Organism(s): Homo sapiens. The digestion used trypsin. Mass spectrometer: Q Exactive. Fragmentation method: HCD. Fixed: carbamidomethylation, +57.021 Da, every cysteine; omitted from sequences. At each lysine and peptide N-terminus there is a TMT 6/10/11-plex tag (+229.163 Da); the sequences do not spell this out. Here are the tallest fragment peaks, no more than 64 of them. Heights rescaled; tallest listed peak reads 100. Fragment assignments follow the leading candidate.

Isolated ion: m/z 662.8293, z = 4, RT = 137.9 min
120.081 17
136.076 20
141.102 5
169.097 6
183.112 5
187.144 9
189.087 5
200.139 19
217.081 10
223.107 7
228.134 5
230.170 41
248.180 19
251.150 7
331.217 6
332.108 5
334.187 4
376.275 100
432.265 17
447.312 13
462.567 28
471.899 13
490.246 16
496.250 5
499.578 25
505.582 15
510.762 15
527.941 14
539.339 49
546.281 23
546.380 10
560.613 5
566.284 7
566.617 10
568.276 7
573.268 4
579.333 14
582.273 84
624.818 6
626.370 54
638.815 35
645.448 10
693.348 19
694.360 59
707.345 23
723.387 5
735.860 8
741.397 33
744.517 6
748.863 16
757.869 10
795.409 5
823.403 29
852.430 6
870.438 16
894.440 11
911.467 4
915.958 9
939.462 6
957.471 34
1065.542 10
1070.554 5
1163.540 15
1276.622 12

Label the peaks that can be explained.
120.081 = immonium F; 136.076 = immonium Y; 189.087 = internal SE-CO; 217.081 = internal SE; 230.170 = intact tag; 251.150 = internal LH; 331.217 = b1; 332.108 = internal SED; 376.275 = y1; 432.265 = b2; 539.339 = y2; 579.333 = b3; 626.370 = y3; 694.360 = b4; 723.387 = y4-H2O; 741.397 = y4; 795.409 = y12-H2O²⁺; 823.403 = b5; 852.430 = y5-H2O; 870.438 = y5; 894.440 = b6; 939.462 = y6-H2O; 957.471 = y6; 1070.554 = y7; 1163.540 = b9-CH4SO; 1276.622 = b10-CH4SO

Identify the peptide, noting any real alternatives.
TTFDEAM[+15.9949]ADLHTLSEDSYK (90%)

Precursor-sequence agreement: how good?
Compared with the calculated m/z (662.8255), the error amounts to +5.7 ppm.